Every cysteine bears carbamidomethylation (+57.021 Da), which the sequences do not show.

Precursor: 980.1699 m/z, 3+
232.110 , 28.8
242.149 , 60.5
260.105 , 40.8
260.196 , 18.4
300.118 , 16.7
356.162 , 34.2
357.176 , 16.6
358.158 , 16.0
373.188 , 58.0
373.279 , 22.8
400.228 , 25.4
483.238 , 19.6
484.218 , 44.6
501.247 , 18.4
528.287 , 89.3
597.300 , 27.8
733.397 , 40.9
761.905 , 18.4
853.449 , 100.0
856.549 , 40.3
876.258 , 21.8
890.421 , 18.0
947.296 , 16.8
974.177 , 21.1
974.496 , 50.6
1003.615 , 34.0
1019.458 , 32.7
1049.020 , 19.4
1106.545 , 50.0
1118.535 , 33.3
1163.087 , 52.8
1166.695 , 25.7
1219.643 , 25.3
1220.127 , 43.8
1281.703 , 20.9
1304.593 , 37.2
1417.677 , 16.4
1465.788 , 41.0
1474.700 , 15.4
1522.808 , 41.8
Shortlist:
- QMLQILDTLDQWTEEIKPIDQPQR [highly likely, 90%]
Modifications: none
Formula: C129H208N34O42S
Theoretical neutral mass: 2937.4906 Da
Intensity explained: 54%
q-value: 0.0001
Stretches of unproven order: Q1-M2, T8-K17, P18-D20, P22-R24
Peak labels:
232.110 , 28.8 (a2)
242.149 , 60.5 (internal LQ)
260.105 , 40.8 (b2)
260.196 , 18.4 (unknown)
300.118 , 16.7 (unknown)
356.162 , 34.2 (b3-17)
357.176 , 16.6 (internal LDQ)
358.158 , 16.0 (unknown)
373.188 , 58.0 (b3)
373.279 , 22.8 (unknown)
400.228 , 25.4 (y3)
483.238 , 19.6 (b4-18)
484.218 , 44.6 (b4-17)
501.247 , 18.4 (b4)
528.287 , 89.3 (y4)
597.300 , 27.8 (b5-17)
733.397 , 40.9 (unknown)
761.905 , 18.4 (unknown)
853.449 , 100.0 (y7)
856.549 , 40.3 (unknown)
876.258 , 21.8 (unknown)
890.421 , 18.0 (unknown)
947.296 , 16.8 (unknown)
974.177 , 21.1 (unknown)
974.496 , 50.6 (prec-17(3+))
1003.615 , 34.0 (unknown)
1019.458 , 32.7 (unknown)
1049.020 , 19.4 (y17(2+))
1106.545 , 50.0 (y18(2+))
1118.535 , 33.3 (unknown)
1163.087 , 52.8 (y19(2+))
1166.695 , 25.7 (unknown)
1219.643 , 25.3 (unknown)
1220.127 , 43.8 (unknown)
1281.703 , 20.9 (unknown)
1304.593 , 37.2 (unknown)
1417.677 , 16.4 (unknown)
1465.788 , 41.0 (unknown)
1474.700 , 15.4 (unknown)
1522.808 , 41.8 (unknown)

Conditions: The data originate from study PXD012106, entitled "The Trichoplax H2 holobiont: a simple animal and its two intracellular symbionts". The sample comes from Trichoplax sp. H2. Enzyme used for proteolysis: trypsin. Instrument: Q Exactive; fragmentation: HCD.